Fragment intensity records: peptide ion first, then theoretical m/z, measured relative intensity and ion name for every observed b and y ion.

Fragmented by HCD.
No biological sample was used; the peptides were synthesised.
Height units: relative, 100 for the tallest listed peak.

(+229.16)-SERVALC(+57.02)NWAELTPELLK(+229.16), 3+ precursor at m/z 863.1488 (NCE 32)
(376.276,27%) <y1>
(414.773,20%) <y5(2+)>
(465.297,7%) <y6(2+)>
(489.360,18%) <y2>
(523.287,5%) <b7(2+)>
(580.308,9%) <b8(2+)>
(602.444,18%) <y3>
(673.348,23%) <b9(2+)>
(708.866,32%) <b10(2+)>
(731.486,9%) <y4>
(773.388,100%) <b11(2+)>
(828.539,100%) <y5>
(829.930,57%) <b12(2+)>
(880.454,64%) <b13(2+)>
(929.587,20%) <y6>
(993.501,7%) <b15(2+)>
(1042.671,7%) <y7>
(1050.043,2%) <b16(2+)>
(1159.609,2%) <b8>
(1171.714,5%) <y8>
(1242.751,2%) <y9>
(1545.768,2%) <b11>

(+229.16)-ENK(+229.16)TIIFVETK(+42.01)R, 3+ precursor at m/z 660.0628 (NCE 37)
(175.119,60%) <y1>
(345.224,7%) <y2>
(359.213,19%) <b1>
(415.760,21%) <b3(2+)>
(446.272,32%) <y3>
(466.284,65%) <b4(2+)>
(473.256,10%) <b2>
(522.826,100%) <b5(2+)>
(575.315,18%) <y4>
(579.368,78%) <b6(2+)>
(652.903,86%) <b7(2+)>
(674.383,30%) <y5>
(702.437,53%) <b8(2+)>
(753.466,11%) <y10(2+)>
(766.958,48%) <b9(2+)>
(810.488,19%) <y11(2+)>
(817.482,19%) <b10(2+)>
(821.452,57%) <y6>
(902.535,27%) <b11(2+)>
(934.536,43%) <y7>
(1047.620,12%) <y8>
(1148.667,17%) <y9>

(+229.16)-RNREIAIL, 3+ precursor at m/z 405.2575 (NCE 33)
(132.102,28%) <y1>
(245.186,3%) <y2>
(328.711,9%) <b3(2+)>
(393.233,17%) <b4(2+)>
(449.775,26%) <b5(2+)>
(485.293,100%) <b6(2+)>
(541.835,15%) <b7(2+)>
(969.579,1%) <b6>

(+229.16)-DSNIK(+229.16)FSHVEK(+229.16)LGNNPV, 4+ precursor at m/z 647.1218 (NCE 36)
(215.139,100%) <y2>
(329.182,4%) <y3>
(345.197,7%) <b1>
(432.229,2%) <b2>
(463.263,19%) <b8(3+)>
(496.285,8%) <b9(3+)>
(508.811,32%) <b5(2+)>
(539.300,14%) <b10(3+)>
(546.272,8%) <b3>
(582.345,41%) <b6(2+)>
(613.330,1%) <y6>
(625.861,52%) <b7(2+)>
(658.386,22%) <b11(3+)>
(659.356,4%) <b4>
(694.390,28%) <b8(2+)>
(696.080,9%) <b12(3+)>
(715.087,10%) <b13(3+)>
(743.925,5%) <b9(2+)>
(747.763,4%) <y16(3+)>
(753.102,36%) <b14(3+)>
(785.433,18%) <y12(2+)>
(791.116,53%) <b15(3+)>
(808.446,5%) <b10(2+)>
(970.588,3%) <y7>
(1016.614,1%) <b5>
(1099.631,4%) <y8>

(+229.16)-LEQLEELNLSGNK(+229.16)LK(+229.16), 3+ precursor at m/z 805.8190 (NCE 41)
(343.254,62%) <b1>
(376.276,66%) <y1>
(423.812,5%) <y3(2+)>
(472.297,83%) <b2>
(480.834,7%) <y4(2+)>
(489.360,35%) <y2>
(509.345,16%) <y5(2+)>
(552.861,21%) <y6(2+)>
(600.355,100%) <b3>
(609.403,12%) <y7(2+)>
(666.424,11%) <y8(2+)>
(713.440,56%) <b4>
(722.966,10%) <y9(2+)>
(787.488,7%) <y10(2+)>
(842.482,64%) <b5>
(846.618,10%) <y3>
(852.009,5%) <y11(2+)>
(908.551,4%) <y12(2+)>
(960.661,6%) <y4>
(964.049,8%) <b13(2+)>
(971.525,72%) <b6>
(1017.682,20%) <y5>
(1020.591,3%) <b14(2+)>
(1037.101,2%) <y14(2+)>
(1084.609,21%) <b7>
(1104.714,32%) <y6>
(1198.652,24%) <b8>
(1217.798,10%) <y7>
(1311.736,6%) <b9>
(1331.841,11%) <y8>
(1398.768,3%) <b10>
(1444.925,4%) <y9>
(1455.789,2%) <b11>
(1569.832,3%) <b12>
(1573.968,2%) <y10>
(1703.010,2%) <y11>

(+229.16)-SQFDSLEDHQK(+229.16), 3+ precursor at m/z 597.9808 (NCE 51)
(317.202,40%) <b1>
(321.200,4%) <y3(2+)>
(376.276,64%) <y1>
(445.261,66%) <b2>
(504.334,42%) <y2>
(592.329,21%) <b3>
(641.393,8%) <y3>
(707.356,100%) <b4>
(756.420,3%) <y4>
(794.388,26%) <b5>
(907.472,5%) <b6>
(1151.542,2%) <b8>

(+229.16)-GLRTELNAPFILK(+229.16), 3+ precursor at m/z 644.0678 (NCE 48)
(278.692,8%) <b3(2+)>
(287.192,15%) <b1>
(329.216,2%) <b4(2+)>
(376.276,100%) <y1>
(393.737,46%) <b5(2+)>
(400.276,19%) <b2>
(450.279,8%) <b6(2+)>
(489.360,84%) <y2>
(507.301,81%) <b7(2+)>
(542.819,27%) <b8(2+)>
(556.377,6%) <b3>
(591.346,22%) <b9(2+)>
(602.444,35%) <y3>
(657.424,2%) <b4>
(664.880,6%) <b10(2+)>
(749.512,17%) <y4>
(786.467,12%) <b5>
(846.565,11%) <y5>
(899.551,10%) <b6>
(917.602,4%) <y6>
(1013.594,18%) <b7>
(1084.631,7%) <b8>
(1328.752,2%) <b10>

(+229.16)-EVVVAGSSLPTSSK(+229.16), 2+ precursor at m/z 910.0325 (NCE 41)
(359.213,100%) <b1>
(376.276,28%) <y1>
(458.281,95%) <b2>
(463.308,16%) <y2>
(550.340,18%) <y3>
(557.350,81%) <b3>
(651.387,6%) <y4>
(656.418,36%) <b4>
(727.455,14%) <b5>
(748.440,62%) <y5>
(784.477,8%) <b6>
(861.524,5%) <y6>
(871.509,7%) <b7>
(948.556,2%) <y7>
(958.541,6%) <b8>
(1035.588,2%) <y8>
(1071.625,2%) <b9>
(1092.610,4%) <y9>
(1163.647,5%) <y10>
(1262.715,2%) <y11>
(1361.784,1%) <y12>